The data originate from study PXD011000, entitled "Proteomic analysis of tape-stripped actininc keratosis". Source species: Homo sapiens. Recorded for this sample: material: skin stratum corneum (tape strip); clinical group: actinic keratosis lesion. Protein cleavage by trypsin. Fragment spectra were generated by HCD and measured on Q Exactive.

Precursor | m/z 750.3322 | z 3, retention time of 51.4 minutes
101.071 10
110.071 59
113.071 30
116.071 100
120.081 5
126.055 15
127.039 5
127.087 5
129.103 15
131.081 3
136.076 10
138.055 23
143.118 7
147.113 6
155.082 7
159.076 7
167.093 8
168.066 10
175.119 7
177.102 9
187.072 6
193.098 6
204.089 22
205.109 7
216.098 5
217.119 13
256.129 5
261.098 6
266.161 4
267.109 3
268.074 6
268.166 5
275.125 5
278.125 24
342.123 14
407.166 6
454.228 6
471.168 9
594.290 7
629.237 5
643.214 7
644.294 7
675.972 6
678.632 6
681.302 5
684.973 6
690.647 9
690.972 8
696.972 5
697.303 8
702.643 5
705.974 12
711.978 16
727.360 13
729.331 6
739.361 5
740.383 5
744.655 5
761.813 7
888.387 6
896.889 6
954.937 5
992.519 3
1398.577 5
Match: [+57.0215]-M[+15.9949]HEGDEGPGHHHKPGLGEGTP
Match confidence: unlikely, 25%
Not ruled out: M[+15.9949]H[+57.0215]EGDEGPGHHHKPGLGEGTP - unlikely, 15%
Same sequence; the site is what is uncertain.
Assigned peaks (top candidate): 116.071 -> y1 +P, 217.119 -> y2 +T, 727.360 -> y8, 992.519 -> y10 +HK, 739.361 -> y15^2+, 342.123 -> b2 +[+57.0215]-M[+15.9949]H, 471.168 -> b3 +E, 643.214 -> b5 +GD, 629.237 -> b11^2+, 761.813 -> b13^2+ +HK, 256.129 -> y3-18, 278.125 -> b2-64, 407.166 -> b3-64, 744.655 -> precursor-17^3+, 268.166 -> internal PGL, 454.228 -> internal PGLGE, 110.071 -> imm H